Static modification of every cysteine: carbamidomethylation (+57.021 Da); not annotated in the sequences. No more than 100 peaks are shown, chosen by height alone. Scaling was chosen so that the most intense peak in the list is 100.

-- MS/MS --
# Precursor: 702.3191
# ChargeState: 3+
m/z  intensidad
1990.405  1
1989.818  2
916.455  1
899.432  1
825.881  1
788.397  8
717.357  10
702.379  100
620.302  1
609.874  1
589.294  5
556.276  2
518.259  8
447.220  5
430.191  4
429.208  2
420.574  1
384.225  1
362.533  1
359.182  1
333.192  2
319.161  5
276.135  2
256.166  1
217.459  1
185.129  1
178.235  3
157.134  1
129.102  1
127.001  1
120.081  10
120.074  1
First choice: ASFCQTFAEFQAPTGEWK
Match confidence: good, 90%
Modifications: only the fixed ones | Formula: C96H133N23O29S | Monoisotopic mass: 2103.9360 Da | Error: -0.3 ppm | Share of listed intensity explained: 20% | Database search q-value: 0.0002
Fragment annotation: 120.081 is imm. F; 129.102 is y1-H2O; 276.135 is internal FQ; 333.192 is y2; 359.182 is y6 2+; 620.302 is y5; 717.357 is y6; 788.397 is y7; 899.432 is y8-NH3; 916.455 is y8

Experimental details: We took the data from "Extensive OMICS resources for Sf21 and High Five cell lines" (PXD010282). The study's record names Spodoptera frugiperda and Trichoplusia ni. Cell pellets lysed by sonication in RapiGest, reduced/alkylated, TCA precipitated, LysC/trypsin digested, HLB desalted, offline high-pH RP fractionation into 10 pooled fractions; nanoLC-MS/MS DDA HCD on Orbitrap Fusion Lumos. Sample details: strain: High Five; material: cells; extract: tryptic peptides, high pH reversed-phase prefractionated; method: MaxQuant Andromeda peak list, HCD FTMS. The digestion used trypsin. Fragment peaks have been charge-reduced to 1+ wherever their charge could be determined.